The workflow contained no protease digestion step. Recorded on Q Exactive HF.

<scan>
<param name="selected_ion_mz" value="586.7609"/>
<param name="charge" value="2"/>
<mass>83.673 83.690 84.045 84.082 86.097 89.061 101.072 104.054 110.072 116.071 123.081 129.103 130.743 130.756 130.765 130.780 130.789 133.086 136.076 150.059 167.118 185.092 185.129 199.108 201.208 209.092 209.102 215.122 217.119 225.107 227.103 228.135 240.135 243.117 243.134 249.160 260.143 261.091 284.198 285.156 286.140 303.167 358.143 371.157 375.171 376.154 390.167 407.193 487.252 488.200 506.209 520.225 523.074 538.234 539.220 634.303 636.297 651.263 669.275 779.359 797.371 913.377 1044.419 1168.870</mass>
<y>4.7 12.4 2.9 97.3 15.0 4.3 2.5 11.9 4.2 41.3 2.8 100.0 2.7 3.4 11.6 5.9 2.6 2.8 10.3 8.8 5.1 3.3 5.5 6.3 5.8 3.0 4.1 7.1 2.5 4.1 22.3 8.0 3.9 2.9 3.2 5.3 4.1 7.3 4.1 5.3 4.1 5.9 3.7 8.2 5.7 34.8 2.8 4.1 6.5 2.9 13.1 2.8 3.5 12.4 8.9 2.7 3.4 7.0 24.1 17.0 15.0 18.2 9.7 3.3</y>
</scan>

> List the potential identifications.
- KMMDKYPEM [99%]

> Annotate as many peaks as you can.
{"y1": 150.059, "y3": 376.154, "y4": 539.220, "y7": 913.377, "y8": 1044.419, "b2": 260.143, "b4": 506.209, "b5": 634.303, "b6": 797.371, "y2-H2O": 261.091, "y3-H2O": 358.143, "b2-NH3": 243.117, "b4-H2O": 488.200, "b6-H2O": 779.359, "MDK internal": 375.171, "YPE internal": 390.167, "DKY internal": 407.193, "MDKY internal": 538.234, "imm(E-H2O)": 84.045, "imm(K-NH3)": 84.082, "imm(M)": 104.054, "imm(Y)": 136.076}

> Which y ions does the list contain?
y1, y3, y4, y7 and y8.

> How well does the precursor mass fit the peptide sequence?
Calculated m/z 586.7611 implies an error of -0.3 ppm.